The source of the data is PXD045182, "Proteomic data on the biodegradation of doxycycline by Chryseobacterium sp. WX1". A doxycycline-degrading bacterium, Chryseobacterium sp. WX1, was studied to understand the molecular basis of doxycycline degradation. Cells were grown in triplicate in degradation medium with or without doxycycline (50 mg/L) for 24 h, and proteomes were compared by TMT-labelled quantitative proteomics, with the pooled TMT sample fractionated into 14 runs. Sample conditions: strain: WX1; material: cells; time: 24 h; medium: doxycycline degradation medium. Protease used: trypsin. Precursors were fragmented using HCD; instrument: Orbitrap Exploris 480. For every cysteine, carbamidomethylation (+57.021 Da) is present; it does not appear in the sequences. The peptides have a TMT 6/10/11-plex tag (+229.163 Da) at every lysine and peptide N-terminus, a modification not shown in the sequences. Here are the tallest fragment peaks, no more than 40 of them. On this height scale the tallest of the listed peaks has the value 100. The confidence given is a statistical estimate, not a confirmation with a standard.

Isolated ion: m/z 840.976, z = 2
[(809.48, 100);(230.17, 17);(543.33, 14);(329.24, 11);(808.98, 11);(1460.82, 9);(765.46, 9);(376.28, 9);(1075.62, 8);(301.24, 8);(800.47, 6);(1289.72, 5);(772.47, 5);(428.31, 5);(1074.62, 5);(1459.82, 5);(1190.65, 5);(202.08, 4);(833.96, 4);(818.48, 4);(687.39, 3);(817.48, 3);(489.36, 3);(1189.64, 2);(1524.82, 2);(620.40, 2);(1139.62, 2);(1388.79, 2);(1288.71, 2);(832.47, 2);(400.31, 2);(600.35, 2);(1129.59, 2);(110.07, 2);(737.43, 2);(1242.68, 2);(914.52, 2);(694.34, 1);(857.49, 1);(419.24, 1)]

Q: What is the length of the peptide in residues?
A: Residues: 12.

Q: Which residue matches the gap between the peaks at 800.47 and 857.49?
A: Gap 57.02: glycine (G), residue mass 57.02.

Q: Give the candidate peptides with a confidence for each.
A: VVDGSLGGM[+15.9949]MLK
Confidence: high
Also possible: none close

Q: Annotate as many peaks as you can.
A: 230.17 [intact tag], 301.24 [a(1)], 329.24 [b(1)], 376.28 [y(1)], 400.31 [a(2)], 428.31 [b(2)], 489.36 [y(2)], 543.33 [b(3)], 600.35 [b(4)], 620.40 [y(3)], 687.39 [b(5)], 800.47 [b(6)], 808.98 [p-CH4SO^2+], 817.48 [y(6)-CH4SO], 818.48 [y(6)-CH4SO 13C], 857.49 [b(7)], 914.52 [b(8)], 1074.62 [y(9)-CH4SO], 1189.64 [y(10)-CH4SO], 1288.71 [y(11)-CH4SO]

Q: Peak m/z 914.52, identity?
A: At m/z 914.52 the ion is b(8), which denotes the first 8 residues (VVDGSLGG), charge 1+.

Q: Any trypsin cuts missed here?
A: No, none.